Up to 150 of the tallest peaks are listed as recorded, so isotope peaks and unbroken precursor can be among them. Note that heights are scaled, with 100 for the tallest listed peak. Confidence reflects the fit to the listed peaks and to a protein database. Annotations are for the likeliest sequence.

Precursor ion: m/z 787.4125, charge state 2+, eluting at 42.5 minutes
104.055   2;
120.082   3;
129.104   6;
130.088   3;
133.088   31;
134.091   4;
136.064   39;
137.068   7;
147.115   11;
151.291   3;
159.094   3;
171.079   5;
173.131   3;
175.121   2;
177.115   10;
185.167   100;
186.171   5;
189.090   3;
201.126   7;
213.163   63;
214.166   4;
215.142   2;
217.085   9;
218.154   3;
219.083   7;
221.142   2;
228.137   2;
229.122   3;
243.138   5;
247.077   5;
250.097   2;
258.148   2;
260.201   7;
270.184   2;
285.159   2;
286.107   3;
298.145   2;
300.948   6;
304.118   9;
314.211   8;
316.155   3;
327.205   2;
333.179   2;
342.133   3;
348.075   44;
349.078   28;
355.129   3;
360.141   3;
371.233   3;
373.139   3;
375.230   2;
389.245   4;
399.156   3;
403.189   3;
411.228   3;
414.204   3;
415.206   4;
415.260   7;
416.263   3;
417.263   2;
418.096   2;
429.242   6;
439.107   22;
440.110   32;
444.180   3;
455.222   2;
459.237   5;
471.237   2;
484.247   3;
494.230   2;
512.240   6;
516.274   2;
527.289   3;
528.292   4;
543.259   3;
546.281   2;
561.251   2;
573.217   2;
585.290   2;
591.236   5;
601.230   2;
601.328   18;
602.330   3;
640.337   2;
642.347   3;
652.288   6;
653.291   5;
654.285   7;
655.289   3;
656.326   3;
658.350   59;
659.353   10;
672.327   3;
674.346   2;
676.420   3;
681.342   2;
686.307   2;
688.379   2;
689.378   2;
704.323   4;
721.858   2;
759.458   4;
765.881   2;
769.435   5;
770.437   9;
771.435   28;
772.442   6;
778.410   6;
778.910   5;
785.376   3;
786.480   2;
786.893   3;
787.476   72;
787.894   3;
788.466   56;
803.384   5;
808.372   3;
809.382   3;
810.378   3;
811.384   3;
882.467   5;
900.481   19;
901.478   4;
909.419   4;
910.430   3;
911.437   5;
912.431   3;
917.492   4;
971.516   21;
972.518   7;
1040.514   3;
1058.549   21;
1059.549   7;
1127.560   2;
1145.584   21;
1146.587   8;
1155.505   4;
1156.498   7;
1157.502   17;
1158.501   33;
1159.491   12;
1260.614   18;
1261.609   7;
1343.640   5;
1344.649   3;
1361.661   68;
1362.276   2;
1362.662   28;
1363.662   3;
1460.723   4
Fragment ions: [(147.115, "y1"), (260.201, "y2"), (389.245, "y3"), (601.328, "y5"), (658.350, "y6"), (771.435, "y7"), (900.481, "y8"), (971.516, "y9"), (1058.549, "y10"), (1145.584, "y11"), (1260.614, "y12"), (1361.661, "y13"), (1460.723, "y14"), (213.163, "b2"), (314.211, "b3"), (429.242, "b4"), (516.274, "b5"), (674.346, "b7"), (803.384, "b8"), (129.104, "y1-18"), (130.088, "y1-17"), (371.233, "y3-18"), (640.337, "y6-18"), (882.467, "y8-18"), (1343.640, "y13-18"), (672.327, "y13-18(2+)"), (721.858, "y14-18(2+)"), (411.228, "b4-18"), (585.290, "b6-18"), (785.376, "b8-18"), (185.167, "a2"), (778.410, "precursor-18(2+)"), (173.131, "internal-VT-28"), (189.090, "internal-TD-28"), (201.126, "internal-VT"), (215.142, "internal-EL-28"), (217.085, "internal-TD"), (243.138, "internal-EL"), (286.107, "internal-TDS-18"), (298.145, "internal-VTD-18"), (304.118, "internal-TDS"), (316.155, "internal-VTD"), (342.133, "internal-PDE"), (399.156, "internal-GPDE"), (403.189, "internal-VTDS"), (455.222, "internal-PDEI"), (186.171, "a2+i"), (214.166, "b2+i"), (602.330, "y5+i"), (659.353, "y6+i"), (772.442, "y7+i"), (778.910, "precursor-18(2+)+i"), (901.478, "y8+i"), (972.518, "y9+i"), (1059.549, "y10+i"), (1146.587, "y11+i"), (1261.609, "y12+i"), (1344.649, "y13-18+i"), (1362.662, "y13+i"), (1363.662, "y13+2i")]
Call: IVTDSSAELGPDEIK
Certainty: 99%
Other candidates: none
Modified residues: none
Formula: C67H112N16O27
Share of listed intensity explained: 51%
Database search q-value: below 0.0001
From protein: DegV family protein (CKN69_10285, A0A5F0MLK1)
Position in protein: 6-20
Order not fixed by the main ion series: P11-D12

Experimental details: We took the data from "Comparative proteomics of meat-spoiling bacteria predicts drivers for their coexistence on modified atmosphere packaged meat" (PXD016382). Sample details: material: bacterial cells; medium: meat simulation medium; time: exponential growth phase. The digesting enzyme was trypsin. Note that the data were acquired on Q Exactive HF-X with HCD fragmentation.